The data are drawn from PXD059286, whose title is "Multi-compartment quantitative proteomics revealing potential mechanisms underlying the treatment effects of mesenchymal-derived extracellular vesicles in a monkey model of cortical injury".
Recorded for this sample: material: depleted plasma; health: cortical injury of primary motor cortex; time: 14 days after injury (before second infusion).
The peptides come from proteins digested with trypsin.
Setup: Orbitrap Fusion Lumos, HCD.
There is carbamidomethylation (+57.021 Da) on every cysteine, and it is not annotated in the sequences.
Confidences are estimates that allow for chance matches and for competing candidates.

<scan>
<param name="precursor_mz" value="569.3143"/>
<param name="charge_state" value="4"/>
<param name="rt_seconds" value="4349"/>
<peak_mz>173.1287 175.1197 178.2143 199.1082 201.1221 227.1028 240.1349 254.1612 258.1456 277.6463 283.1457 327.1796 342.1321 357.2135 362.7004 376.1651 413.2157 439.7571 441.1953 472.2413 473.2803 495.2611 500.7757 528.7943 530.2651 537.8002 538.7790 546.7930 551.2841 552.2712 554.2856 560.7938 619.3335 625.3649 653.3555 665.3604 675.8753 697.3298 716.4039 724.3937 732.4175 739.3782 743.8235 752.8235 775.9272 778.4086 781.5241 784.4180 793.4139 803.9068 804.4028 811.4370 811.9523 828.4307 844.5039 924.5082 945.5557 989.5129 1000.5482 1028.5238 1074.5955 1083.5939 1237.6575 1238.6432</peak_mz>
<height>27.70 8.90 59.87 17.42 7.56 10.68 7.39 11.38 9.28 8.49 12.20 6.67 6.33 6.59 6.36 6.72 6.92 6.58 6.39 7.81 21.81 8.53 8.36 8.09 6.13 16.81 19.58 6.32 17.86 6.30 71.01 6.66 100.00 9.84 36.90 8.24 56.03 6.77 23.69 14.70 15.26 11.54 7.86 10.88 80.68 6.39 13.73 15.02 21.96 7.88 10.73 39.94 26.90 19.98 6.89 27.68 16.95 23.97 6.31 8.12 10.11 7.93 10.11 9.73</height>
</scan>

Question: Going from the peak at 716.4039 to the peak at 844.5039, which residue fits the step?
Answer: The distance between the peaks is 128.1000, which fits the residue mass of lysine (K), 128.0950.

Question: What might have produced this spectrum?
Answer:
- RPWNVASLIYETKGEKNLR (prob. 0.99)

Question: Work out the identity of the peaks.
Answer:
m/z 175.1197: y1
m/z 716.4039: y6
m/z 844.5039: y7
m/z 945.5557: y8
m/z 473.2803: y8++
m/z 1074.5955: y9
m/z 537.8002: y9++
m/z 1237.6575: y10
m/z 619.3335: y10++
m/z 675.8753: y11++
m/z 732.4175: y12++
m/z 775.9272: y13++
m/z 254.1612: b2
m/z 554.2856: b4
m/z 277.6463: b4++
m/z 653.3555: b5
m/z 327.1796: b5++
m/z 724.3937: b6
m/z 362.7004: b6++
m/z 924.5082: b8
m/z 665.3604: b11++
m/z 528.7943: y9-H2O++
m/z 793.4139: b7-H2O
m/z 173.1287: int. SL-CO
m/z 201.1221: int. SL
m/z 240.1349: int. EK-H2O
m/z 258.1456: int. EK

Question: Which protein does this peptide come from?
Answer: Complement component C9 (C9, F7GRY2), residues 195 to 213.

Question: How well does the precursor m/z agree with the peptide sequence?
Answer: m/z calculated: 569.3143. Resulting error: 0.0 ppm.

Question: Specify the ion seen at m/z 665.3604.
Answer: The peak at m/z 665.3604 belongs to b11++, i.e. the first 11 residues (RPWNVASLIYE), charge 2+.